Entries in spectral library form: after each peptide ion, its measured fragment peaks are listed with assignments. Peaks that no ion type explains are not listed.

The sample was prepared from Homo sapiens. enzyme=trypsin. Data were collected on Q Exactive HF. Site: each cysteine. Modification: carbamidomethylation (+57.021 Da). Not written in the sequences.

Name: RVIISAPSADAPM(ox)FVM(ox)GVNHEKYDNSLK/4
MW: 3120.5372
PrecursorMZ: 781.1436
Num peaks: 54
110.071 14 Imm-H
120.081 15 b(2)-NH3^2
129.102 34 y(1)-H2O
130.087 13 y(1)-NH3
136.076 25 Imm-Y
147.113 23 y(1)
157.097 7 internal GV
159.077 6 internal SA
167.082 10 internal PS-H2O
173.129 11 internal IS-CO
183.114 7 internal IS-H2O
185.092 17 internal PS
185.165 24 internal VI-CO
201.124 8 internal IS
213.160 21 internal VI
238.119 12 internal SAP-H2O
245.097 21 internal PM(ox)
256.129 8 internal SAP
260.198 6 y(2)
311.707 8 b(6)-H2O^2
371.157 50 internal PSAD
392.163 7 internal PM(ox)F
403.748 6 b(8)-H2O^2
442.191 18 internal PSADA
461.272 15 y(4)
482.349 10 b(4)
491.232 7 internal PM(ox)FV
551.370 11 b(5)-H2O
569.374 16 b(5)
612.416 25 a(6)
622.403 6 b(6)-H2O
640.415 100 b(6)
680.992 44 y(17)^3
739.364 7 y(6)
775.874 11 y(13)^2
793.402 8 y(14)-CH4SO^2
806.493 8 b(8)-H2O
824.509 12 b(8)
825.401 10 y(14)^2
879.433 5 b(17)-H2O^2
895.527 7 b(9)
898.926 19 y(15)^2
940.460 12 y(16)-CH4SO^2
972.453 14 y(16)^2
978.499 6 y(8)-H2O
988.987 30 y(17)-CH4SO^2
992.544 5 b(10)-H2O
996.508 12 y(8)
1010.566 70 b(10)
1020.976 36 y(17)^2
1056.498 6 y(18)^2
1081.604 45 b(11)
1247.608 10 y(10)
1403.695 9 y(12)
Confidence in the match: confident